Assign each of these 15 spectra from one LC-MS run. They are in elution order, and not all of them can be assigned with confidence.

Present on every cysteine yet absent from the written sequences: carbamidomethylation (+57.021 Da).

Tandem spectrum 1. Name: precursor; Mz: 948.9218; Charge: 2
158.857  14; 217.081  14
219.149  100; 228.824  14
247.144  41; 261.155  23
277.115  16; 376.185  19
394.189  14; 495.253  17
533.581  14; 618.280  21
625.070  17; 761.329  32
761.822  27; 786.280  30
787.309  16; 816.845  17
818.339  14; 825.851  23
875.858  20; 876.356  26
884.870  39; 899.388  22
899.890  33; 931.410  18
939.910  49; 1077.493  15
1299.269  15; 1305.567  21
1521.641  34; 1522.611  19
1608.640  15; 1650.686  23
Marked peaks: 261.16 (y2+), 495.25 (y4+), 1305.57 (y11+), 1521.64 (y13+), 761.33 (y13++), 1650.69 (y14+), 825.85 (y14++), 899.39 (y15++), 247.14 (b2+), 376.19 (b3+), 786.28 (b7+), 875.86 (b15++), 816.85 (y14-H2O++), 219.15 (a2+), 939.91 (precursor-H2O++), 217.08 (int(ES)), 277.12 (int(FE)), 876.36 (b15++ M+1), 899.89 (y15++ M+1)
Interpretation: VFESEGDSKNWTSFNK with a sodium ion in place of a proton (+21.982 Da) (unlocalised)
Probability: 90%
Runners-up: none in contention

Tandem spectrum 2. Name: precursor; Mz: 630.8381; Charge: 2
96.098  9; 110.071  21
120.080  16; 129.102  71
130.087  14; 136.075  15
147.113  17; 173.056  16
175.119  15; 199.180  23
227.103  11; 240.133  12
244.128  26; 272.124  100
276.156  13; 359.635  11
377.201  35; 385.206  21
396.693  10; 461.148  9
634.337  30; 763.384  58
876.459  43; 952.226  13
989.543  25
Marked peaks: no ion series assigned
Interpretation: no reliable match

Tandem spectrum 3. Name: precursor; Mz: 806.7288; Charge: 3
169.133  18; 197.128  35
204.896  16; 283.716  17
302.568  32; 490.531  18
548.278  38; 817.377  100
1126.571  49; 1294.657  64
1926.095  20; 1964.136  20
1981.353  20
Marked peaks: 548.28 (y6+), 817.38 (y9+), 1126.57 (y12+), 1294.66 (y14+), 169.13 (int(VP-CO)), 197.13 (int(VP))
Interpretation: FASM[Oxidation]QSQAASVPAPVLPGN[Deamidated]GAGTSR
Probability: 60%
Runners-up: none in contention

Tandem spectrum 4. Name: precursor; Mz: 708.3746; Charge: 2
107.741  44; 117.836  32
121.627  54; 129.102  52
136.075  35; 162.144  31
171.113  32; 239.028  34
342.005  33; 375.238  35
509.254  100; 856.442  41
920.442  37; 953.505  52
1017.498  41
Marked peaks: 375.24 (y3+), 920.44 (y8+), 1017.50 (y9+), 509.25 (y9++), 171.11 (b2+), 953.51 (y9-CH4SO+)
Interpretation: GLLNPPSM[Oxidation]VDSLR picked at isotope +1
Probability: 90%
Runners-up: none in contention

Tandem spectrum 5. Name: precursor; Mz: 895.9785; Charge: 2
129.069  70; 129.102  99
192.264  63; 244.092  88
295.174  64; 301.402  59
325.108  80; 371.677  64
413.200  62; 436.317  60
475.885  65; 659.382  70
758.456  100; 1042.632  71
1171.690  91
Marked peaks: 659.38 (y7+), 758.46 (y8+), 1042.63 (y11+), 1171.69 (y12+), 244.09 (b2+)
Interpretation: NEFDLEGKVVGTVAVGR picked at isotope +1
Probability: 90%
Runners-up: none in contention

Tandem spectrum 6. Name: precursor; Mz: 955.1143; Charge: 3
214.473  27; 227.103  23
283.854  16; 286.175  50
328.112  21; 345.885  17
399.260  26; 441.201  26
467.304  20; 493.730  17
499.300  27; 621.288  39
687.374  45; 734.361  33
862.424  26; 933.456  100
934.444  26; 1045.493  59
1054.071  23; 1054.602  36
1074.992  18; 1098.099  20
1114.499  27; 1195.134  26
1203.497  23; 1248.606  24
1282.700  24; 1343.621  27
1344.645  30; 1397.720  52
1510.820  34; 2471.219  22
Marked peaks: 621.29 (y5+), 734.36 (y6+), 862.42 (y7+), 933.46 (y8+), 1248.61 (y11+), 1045.49 (b9+)
Interpretation: KTEEVSEELPEVDEESVAQLSEETR picked at isotope +1
Probability: 90%
Runners-up: none in contention

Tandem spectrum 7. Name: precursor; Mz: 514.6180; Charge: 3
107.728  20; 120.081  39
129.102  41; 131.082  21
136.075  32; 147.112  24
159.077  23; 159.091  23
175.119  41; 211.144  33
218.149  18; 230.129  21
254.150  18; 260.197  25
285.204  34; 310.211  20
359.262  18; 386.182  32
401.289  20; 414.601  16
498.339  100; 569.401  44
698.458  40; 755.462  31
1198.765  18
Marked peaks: 147.11 (y1+), 260.20 (y2+), 359.26 (y3+), 569.40 (y5+), 285.20 (y5++), 755.46 (y7+), 386.18 (b3+), 129.10 (y1-H2O+), 230.13 (a2+), 310.21 (int(PLV)), 159.09 (imm(W))
Interpretation: AWQVETAGEPLVLK picked at isotope +1
Probability: 99%
Runners-up: none in contention

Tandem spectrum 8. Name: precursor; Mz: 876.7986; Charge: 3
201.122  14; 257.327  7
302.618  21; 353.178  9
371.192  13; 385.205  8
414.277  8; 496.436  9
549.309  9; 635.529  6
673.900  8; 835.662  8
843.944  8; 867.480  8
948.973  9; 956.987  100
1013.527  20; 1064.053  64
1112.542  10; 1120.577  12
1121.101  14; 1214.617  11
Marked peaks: no ion series assigned
Interpretation: unidentified

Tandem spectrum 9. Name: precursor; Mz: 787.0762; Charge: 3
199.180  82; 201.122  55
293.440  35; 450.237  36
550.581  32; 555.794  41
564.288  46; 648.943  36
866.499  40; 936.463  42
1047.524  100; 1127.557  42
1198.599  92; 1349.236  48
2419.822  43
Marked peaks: 1047.52 (y9+), 1127.56 (b10+), 564.29 (b10++), 1198.60 (b11+), 201.12 (a2+)
Interpretation: EVTVRDALNEALAEELESNKK picked at isotope +1
Probability: 60%
Runners-up: none in contention

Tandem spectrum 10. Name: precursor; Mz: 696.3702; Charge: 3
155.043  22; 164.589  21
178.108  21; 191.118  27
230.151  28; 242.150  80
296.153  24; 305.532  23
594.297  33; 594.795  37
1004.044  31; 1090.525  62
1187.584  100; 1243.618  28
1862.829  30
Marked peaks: 1090.53 (y9+), 1187.58 (y10+), 594.30 (y10++), 242.15 (b2+), 230.15 (int(TK)), 594.80 (y10++ M+1)
Interpretation: LQIVESTKPPGFDAWLER picked at isotope +1
Probability: 60%
Runners-up: none in contention

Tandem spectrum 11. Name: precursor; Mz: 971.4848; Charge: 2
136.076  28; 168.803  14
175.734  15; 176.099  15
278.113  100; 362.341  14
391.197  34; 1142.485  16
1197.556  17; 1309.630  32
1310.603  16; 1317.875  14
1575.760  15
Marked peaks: 1309.63 (y12+), 278.11 (b2+), 391.20 (b3+), 136.08 (imm(Y))
Interpretation: YNIIQSDLEDAYAAQVK picked at isotope +1
Probability: 60%
Runners-up: none in contention

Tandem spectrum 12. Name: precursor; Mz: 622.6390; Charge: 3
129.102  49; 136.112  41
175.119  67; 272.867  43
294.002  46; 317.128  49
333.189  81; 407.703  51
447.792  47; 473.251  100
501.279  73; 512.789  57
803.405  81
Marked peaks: 175.12 (y1+), 333.19 (y3+), 473.25 (y8++), 803.41 (y14++), 317.13 (b3+)
Interpretation: MQGIDIFDMRPLDASR picked at isotope +1
Probability: 85%
Runners-up: none in contention

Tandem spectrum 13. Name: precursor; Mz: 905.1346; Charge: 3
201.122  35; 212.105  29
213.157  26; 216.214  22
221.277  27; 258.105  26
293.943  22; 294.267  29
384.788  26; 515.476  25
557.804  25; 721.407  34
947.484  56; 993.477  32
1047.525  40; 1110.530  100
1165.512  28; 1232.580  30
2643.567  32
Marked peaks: 1047.53 (y9+), 721.41 (b7+), 947.48 (b9+)
Interpretation: KNPNAPVPELLDQTFTSVDQQLEK picked at isotope +2
Probability: 55%
Runners-up: none in contention

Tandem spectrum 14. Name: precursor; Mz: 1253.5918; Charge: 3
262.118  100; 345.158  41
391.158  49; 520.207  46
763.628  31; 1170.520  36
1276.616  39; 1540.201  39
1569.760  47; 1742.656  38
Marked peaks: 1569.76 (y26++), 262.12 (b2+), 391.16 (b3+), 520.21 (b4+)
Interpretation: NFEEVPDVYNYYGELLLDQQNFSEAIEKFDK picked at isotope +2
Probability: 55%
Runners-up: none in contention

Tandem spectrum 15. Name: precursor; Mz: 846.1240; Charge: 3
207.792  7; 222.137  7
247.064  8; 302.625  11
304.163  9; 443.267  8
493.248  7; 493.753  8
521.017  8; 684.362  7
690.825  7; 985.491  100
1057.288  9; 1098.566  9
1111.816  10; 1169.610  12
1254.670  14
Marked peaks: 304.16 (y2+), 985.49 (y8+), 493.25 (y8++), 1098.57 (y9+), 1169.61 (y10+), 1254.67 (b12+), 684.36 (b13++), 493.75 (y8++ M+1)
Interpretation: ASPEDIEKLASLLAIPQN[Deamidated]VLEER
Probability: 35%
Runners-up: ASPEDIEKLASLLAIPQ[Deamidated]NVLEER, probability 20%
The site of the modification is ambiguous.

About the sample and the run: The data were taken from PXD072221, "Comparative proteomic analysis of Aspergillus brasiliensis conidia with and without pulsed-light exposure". Sample organism: Aspergillus brasiliensis CBS 101740. Shotgun proteomics compared Aspergillus brasiliensis conidia exposed to a high-fluence pulsed-light treatment (xenon lamp) with untreated conidia, to assess molecular alterations such as oxidative damage. Four biological replicates per condition, label-free. Recorded for this sample: strain: CBS 101740; material: conidia; treatment: pulsed light; dose: 1.24 J/cm2. Protease for the digest: trypsin. Instrument for these spectra: Q Exactive HF.